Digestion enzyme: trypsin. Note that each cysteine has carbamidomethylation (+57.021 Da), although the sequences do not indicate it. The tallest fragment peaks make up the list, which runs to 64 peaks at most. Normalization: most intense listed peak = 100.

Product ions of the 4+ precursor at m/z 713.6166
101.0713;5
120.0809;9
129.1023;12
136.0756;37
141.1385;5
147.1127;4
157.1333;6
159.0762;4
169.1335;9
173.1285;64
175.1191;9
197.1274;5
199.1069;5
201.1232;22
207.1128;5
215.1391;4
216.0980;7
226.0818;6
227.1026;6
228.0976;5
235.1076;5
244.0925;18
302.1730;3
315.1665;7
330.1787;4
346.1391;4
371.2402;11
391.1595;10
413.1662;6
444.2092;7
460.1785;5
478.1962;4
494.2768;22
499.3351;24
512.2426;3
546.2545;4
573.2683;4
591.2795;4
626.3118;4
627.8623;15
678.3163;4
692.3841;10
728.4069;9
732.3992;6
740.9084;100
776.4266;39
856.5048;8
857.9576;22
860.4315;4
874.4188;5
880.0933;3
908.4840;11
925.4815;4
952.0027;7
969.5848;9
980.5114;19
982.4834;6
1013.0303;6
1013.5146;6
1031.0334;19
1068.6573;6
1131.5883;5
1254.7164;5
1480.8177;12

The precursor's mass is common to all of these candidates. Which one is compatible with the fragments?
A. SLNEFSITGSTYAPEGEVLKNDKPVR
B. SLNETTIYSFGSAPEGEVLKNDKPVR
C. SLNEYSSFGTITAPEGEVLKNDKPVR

Candidate A. The number of matched b and y ions is 24 for A, 17 for B and 17 for C.

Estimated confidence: 0.99
Fragment ions:
120.08 → imm F
136.08 → imm Y
159.08 → internal-TG
169.13 → internal-PV-CO
173.13 → a2
175.12 → y1
197.13 → internal-PV
199.11 → internal-PE-CO
201.12 → b2
207.11 → internal-FS-CO
215.14 → internal-IT
216.10 → internal-NE-CO
226.08 → internal-NE-H2O
227.10 → internal-PE
235.11 → internal-FS
244.09 → internal-NE
302.17 → internal-SIT
315.17 → b3
371.24 → y3
391.16 → internal-NEF
413.17 → internal-PEGE
444.21 → b4
478.20 → internal-NEFS
494.28 → y13 3+
499.34 → y4
573.27 → b5-H2O
591.28 → b5
627.86 → y11 2+
678.32 → b6
692.38 → y12 2+
728.41 → y6
732.40 → y13-NH3 2+
740.91 → y13 2+
776.43 → y14 2+
856.50 → y7
857.96 → y15 2+
908.48 → y16 2+
952.00 → y17 2+
969.58 → y8
980.51 → y18 2+
1031.03 → y19 2+
1068.66 → y9
1254.72 → y11
1480.82 → y13